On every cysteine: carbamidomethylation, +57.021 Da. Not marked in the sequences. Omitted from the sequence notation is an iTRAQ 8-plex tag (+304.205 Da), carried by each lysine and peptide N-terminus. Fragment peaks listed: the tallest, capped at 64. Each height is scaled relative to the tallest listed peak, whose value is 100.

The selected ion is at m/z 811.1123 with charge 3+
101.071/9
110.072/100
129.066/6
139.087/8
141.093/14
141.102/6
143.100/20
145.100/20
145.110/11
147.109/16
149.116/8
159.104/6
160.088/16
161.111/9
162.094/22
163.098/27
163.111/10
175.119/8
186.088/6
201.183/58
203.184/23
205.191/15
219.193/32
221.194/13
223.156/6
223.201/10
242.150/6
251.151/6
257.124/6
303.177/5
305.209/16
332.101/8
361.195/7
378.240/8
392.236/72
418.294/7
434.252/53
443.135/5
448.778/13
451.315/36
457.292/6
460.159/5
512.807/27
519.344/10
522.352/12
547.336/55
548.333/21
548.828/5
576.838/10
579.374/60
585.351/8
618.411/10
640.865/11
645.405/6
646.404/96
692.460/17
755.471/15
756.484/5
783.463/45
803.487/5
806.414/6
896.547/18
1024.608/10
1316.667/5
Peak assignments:
451.315 → y(1)
522.352 → y(2)
579.374 → y(3)
692.460 → y(4)
434.252 → b(1)
547.336 → b(2)
646.404 → b(3)
783.463 → b(4)
392.236 → b(4)++
896.547 → b(5)
448.778 → b(5)++
1024.608 → b(6)
512.807 → b(6)++
548.333 → b(7)++
576.838 → b(8)++
640.865 → b(9)++
806.414 → b(12)++
803.487 → y(5)-NH3
519.344 → a(2)
618.411 → a(3)
755.471 → a(4)
129.066 → int. AG
186.088 → int. GQ
223.156 → int. HI-CO
242.150 → int. IQ
251.151 → int. HI
257.124 → int. QAG
332.101 → int. CGN
460.159 → int. QCGN
101.071 → imm Q
110.072 → imm H
Plausible peptides:
1) EIVHIQAGQCGNQIGAK (confidence 50%)
2) EIVHLQAGQCGNQIGAK (confidence 50%)
Mass alone cannot separate the I and L versions.
Observed mass: 2430.315 Da

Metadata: Sample origin: Homo sapiens. Experimental condition: material: uterosacral ligament connective tissue. Enzyme used for proteolysis: trypsin. Measured on Q Exactive.